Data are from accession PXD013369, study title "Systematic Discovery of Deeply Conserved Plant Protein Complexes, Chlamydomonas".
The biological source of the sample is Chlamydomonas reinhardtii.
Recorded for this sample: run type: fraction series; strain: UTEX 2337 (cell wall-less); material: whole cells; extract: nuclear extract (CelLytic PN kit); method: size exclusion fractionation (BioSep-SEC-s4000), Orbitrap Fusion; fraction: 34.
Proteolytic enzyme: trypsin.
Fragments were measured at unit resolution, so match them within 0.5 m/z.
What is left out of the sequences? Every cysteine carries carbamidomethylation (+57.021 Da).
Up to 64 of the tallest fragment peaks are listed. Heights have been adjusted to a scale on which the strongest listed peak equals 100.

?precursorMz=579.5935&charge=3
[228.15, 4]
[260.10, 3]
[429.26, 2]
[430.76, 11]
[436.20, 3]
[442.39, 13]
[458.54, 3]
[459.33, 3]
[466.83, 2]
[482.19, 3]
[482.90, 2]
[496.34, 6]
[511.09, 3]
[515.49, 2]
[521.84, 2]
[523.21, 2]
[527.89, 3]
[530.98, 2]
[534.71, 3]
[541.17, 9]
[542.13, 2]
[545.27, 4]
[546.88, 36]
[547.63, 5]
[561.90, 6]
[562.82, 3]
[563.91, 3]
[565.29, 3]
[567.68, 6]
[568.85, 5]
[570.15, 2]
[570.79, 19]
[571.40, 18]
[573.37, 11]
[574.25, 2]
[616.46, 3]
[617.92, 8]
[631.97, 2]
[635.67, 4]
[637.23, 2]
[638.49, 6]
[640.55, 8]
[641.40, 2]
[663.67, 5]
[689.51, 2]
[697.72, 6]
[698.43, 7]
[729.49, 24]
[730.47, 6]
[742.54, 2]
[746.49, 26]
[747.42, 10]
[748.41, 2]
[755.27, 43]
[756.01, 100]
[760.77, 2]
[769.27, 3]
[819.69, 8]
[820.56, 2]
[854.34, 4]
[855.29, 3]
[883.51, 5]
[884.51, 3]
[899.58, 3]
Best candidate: VKDDDSGHHYFFNR
How sure: high, 99%
Mods: none | Molecular formula: C77H105N23O24 | Calculated monoisotopic mass: 1735.7703 Da | Share of listed intensity explained: 42% | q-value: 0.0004 | Taxon: Chlamydomonas reinhardtii
Peak annotations: y12++ at 755.27; y13+++ at 546.88; y5 at 746.49; y5-NH3 at 729.49; y6++ at 442.39; b5 at 573.37; y5 13C at 747.42; y10++ at 640.55; y13++ at 819.69; y5-NH3 13C at 730.47; b9++ at 496.34; y6 at 883.51; b8 at 854.34; b2 at 228.15; y6 13C at 884.51; y3 at 436.20; b8 13C at 855.29; b5 13C at 574.25